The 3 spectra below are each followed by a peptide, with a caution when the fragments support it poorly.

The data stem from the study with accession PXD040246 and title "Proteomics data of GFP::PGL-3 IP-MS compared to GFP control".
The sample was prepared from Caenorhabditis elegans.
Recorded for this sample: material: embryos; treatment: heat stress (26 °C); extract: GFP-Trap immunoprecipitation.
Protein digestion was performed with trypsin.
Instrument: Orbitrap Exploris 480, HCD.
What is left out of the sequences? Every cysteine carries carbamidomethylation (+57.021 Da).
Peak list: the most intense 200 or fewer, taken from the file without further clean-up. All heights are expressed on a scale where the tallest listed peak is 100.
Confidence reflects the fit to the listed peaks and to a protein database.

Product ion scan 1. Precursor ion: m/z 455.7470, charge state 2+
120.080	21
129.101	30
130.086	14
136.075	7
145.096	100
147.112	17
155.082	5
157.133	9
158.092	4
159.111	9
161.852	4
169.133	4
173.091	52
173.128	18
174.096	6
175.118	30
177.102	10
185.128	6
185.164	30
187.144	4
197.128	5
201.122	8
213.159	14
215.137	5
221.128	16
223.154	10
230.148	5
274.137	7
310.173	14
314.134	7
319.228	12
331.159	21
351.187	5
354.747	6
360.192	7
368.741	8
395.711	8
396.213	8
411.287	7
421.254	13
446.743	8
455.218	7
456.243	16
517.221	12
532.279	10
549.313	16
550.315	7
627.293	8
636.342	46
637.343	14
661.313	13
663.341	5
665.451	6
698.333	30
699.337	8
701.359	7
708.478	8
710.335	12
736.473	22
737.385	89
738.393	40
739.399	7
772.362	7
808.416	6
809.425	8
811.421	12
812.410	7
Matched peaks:
120.080 → imm F
145.096 → a2+
155.082 → b2-H2O+
158.092 → y1-NH3+
173.091 → b2+
174.096 → b2+ isotope
175.118 → y1+
274.137 → b3+
360.192 → y6-H2O++
395.711 → y7-H2O++
396.213 → y7-H2O++ isotope
421.254 → y3+
532.279 → y4-NH3+
549.313 → y4+
550.315 → y4+ isotope
636.342 → y5+
637.343 → y5+ isotope
737.385 → y6+
738.393 → y6+ isotope
739.399 → y6+ 2nd isotope
808.416 → y7+
809.425 → y7+ isotope
ID: TATSQFVR as its M+1 isotope
Assignment confidence: good
Molecular formula: C39H64N12O13 | Matched intensity: 51% | Taxon: Caenorhabditis elegans | Stretches of unproven order: F6-V7

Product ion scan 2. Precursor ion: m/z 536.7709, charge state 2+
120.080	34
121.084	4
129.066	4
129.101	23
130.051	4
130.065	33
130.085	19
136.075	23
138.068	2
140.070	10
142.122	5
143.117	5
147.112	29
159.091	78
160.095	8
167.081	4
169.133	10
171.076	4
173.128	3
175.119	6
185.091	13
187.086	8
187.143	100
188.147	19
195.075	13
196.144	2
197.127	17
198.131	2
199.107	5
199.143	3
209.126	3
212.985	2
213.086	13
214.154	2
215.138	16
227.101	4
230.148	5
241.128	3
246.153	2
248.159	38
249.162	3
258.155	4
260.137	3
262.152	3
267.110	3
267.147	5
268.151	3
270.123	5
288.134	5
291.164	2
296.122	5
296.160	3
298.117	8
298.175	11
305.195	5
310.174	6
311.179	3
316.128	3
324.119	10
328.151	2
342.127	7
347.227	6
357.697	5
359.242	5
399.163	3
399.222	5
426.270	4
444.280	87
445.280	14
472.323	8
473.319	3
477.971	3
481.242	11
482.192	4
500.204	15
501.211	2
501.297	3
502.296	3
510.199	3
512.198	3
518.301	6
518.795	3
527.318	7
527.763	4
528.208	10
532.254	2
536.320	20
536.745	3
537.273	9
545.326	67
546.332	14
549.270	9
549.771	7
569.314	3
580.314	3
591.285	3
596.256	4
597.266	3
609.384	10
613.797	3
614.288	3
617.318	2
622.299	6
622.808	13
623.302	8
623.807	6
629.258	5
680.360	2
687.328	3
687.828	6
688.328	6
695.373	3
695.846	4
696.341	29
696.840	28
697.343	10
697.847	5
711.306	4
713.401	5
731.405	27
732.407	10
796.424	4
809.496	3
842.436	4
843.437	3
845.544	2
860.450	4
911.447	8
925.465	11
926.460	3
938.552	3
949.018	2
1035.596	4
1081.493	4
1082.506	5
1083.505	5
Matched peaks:
129.101 → y1-H2O+
130.085 → y1-NH3+
147.112 → y1+
159.091 → imm W
160.095 → imm W isotope
169.133 → PV-CO internal
185.091 → a2+
195.075 → b2-H2O+
197.127 → PV internal
198.131 → PV internal isotope
199.107 → TP internal
213.086 → b2+
230.148 → y2-H2O+
248.159 → y2+
249.162 → y2+ isotope
260.137 → WT-CO internal
270.123 → WT-H2O internal
288.134 → WT internal
298.117 → EW-H2O internal
298.175 → TPV internal
316.128 → EW internal
324.119 → b3-H2O+
342.127 → b3+
347.227 → y3+
357.697 → y6-NH3++
399.163 → T(-18.01)EW internal
399.222 → TPVT internal
426.270 → y4-H2O+
444.280 → y4+
445.280 → y4+ isotope
510.199 → b4-H2O+
527.318 → y5-H2O+
527.763 → p-H2O++
528.208 → b4+
545.326 → y5+
546.332 → y5+ isotope
629.258 → b5+
713.401 → y6-H2O+
731.405 → y6+
732.407 → y6+ isotope
842.436 → y7-H2O+
843.437 → y7-H2O+ isotope
860.450 → y7+
925.465 → y8-H2O+
ID: ET(-18.01)EWTPVTK
Assignment confidence: fair
Alternative assignments: E(-18.01)TEWTPVTK, speculative
Taxon: Caenorhabditis elegans

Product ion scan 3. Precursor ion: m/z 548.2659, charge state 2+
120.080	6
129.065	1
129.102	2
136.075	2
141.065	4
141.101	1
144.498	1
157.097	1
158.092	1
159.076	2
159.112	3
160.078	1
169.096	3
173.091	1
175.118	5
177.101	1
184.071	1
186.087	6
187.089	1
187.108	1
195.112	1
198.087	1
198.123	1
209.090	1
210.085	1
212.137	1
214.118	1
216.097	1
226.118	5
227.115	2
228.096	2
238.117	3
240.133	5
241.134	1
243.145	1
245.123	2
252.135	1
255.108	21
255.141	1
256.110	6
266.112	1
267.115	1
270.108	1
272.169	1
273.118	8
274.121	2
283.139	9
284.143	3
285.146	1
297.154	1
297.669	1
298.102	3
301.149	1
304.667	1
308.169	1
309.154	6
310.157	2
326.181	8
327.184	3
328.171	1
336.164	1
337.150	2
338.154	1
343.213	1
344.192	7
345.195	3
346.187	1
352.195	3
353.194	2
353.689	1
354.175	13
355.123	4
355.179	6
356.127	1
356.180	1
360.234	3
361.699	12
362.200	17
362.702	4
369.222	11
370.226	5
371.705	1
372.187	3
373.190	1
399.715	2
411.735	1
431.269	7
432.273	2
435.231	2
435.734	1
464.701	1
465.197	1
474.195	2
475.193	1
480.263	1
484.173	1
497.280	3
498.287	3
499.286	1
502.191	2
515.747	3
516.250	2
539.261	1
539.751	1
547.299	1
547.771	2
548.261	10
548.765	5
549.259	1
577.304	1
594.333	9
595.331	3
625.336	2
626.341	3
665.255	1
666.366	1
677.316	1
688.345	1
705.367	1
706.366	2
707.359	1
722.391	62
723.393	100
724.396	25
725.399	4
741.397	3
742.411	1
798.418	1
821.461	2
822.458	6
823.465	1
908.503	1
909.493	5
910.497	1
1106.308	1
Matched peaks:
120.080 → imm F
136.075 → imm Y
158.092 → y1-NH3+
175.118 → y1+
270.108 → a3+
297.669 → y5++
298.102 → b3+
355.123 → b4+
356.127 → b4+ isotope
360.234 → y3+
399.715 → y7++
431.269 → y4+
432.273 → y4+ isotope
435.231 → y8++
435.734 → y8++ isotope
474.195 → a5+
502.191 → b5+
539.261 → p-H2O++
539.751 → p-NH3++
548.261 → p++
548.765 → p++ isotope
577.304 → y5-NH3+
594.333 → y5+
665.255 → b6+
741.397 → y6+
798.418 → y7+
ID: (-18.01)-EDAGFYAGKR
Assignment confidence: tentative